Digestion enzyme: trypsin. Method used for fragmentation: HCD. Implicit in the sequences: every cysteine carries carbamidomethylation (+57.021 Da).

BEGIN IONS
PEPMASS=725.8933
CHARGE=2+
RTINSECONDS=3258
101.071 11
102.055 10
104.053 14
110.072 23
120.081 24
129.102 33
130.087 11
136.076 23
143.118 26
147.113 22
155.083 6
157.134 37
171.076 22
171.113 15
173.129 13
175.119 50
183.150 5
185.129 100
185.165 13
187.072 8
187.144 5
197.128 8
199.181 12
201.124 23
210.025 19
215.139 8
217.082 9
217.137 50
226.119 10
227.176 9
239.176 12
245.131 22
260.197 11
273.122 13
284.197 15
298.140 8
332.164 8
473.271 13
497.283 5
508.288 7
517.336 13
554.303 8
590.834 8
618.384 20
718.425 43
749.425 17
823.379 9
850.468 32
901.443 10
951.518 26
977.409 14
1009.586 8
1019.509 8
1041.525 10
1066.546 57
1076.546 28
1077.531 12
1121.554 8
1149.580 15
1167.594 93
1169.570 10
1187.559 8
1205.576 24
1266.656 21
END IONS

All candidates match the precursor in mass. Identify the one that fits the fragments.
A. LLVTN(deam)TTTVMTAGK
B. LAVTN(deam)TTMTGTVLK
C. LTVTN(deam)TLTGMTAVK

Candidate B.

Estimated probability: 99%
Interpreted peaks: [(147.113, "y1+"), (260.197, "y2+"), (517.336, "y5+"), (618.384, "y6+"), (749.425, "y7+"), (850.468, "y8+"), (951.518, "y9+"), (1066.546, "y10+"), (1167.594, "y11+"), (1266.656, "y12+"), (185.129, "b2+"), (284.197, "b3+"), (129.102, "y1-H2O+"), (130.087, "y1-NH3+"), (1149.580, "y11-H2O+"), (157.134, "a2+"), (143.118, "AV-CO internal"), (171.113, "AV internal"), (173.129, "VT-CO internal"), (201.124, "VT internal"), (217.082, "TN(deam) internal"), (104.053, "M immonium")]